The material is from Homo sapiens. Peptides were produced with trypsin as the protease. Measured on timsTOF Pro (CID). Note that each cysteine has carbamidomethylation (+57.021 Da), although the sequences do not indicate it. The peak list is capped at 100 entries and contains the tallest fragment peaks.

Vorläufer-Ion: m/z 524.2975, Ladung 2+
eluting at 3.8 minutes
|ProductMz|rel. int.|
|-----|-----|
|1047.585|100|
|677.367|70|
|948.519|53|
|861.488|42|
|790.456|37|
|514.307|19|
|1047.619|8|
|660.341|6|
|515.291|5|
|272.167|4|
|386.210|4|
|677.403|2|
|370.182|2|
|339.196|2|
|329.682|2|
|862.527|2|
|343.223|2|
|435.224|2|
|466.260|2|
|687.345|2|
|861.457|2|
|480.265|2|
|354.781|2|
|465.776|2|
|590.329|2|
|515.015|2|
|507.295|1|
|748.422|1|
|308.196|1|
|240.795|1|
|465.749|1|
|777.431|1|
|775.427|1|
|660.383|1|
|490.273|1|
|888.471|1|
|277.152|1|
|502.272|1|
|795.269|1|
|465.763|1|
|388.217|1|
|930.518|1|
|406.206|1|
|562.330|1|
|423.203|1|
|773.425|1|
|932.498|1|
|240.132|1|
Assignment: VSALYKNPR
Probability correct: 0.99
Alternative assignments: -
Formula: C47H78N14O13; Calculated monoisotopic mass: 1046.5873 Da; Mass error: -6.5 ppm; Intensity explained: 87%; Cleavages seen: 7 of 8; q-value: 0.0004; Order not fixed by the main ion series: P8-R9
Identified fragments: 240.132 (b3-H2O) | 272.167 (y2) | 277.152 (LY internal) | 386.210 (y3) | 406.206 (YKN internal) | 435.224 (SALY internal) | 465.763 (y8-H2O 2+) | 466.260 (y8-NH3 2+) | 514.307 (y4) | 515.291 (precursor-H2O 2+) | 660.341 (y5-NH3) | 677.367 (y5) | 773.425 (y6-NH3) | 790.456 (y6) | 861.488 (y7) | 930.518 (y8-H2O) | 948.519 (y8) | 1047.585 (precursor)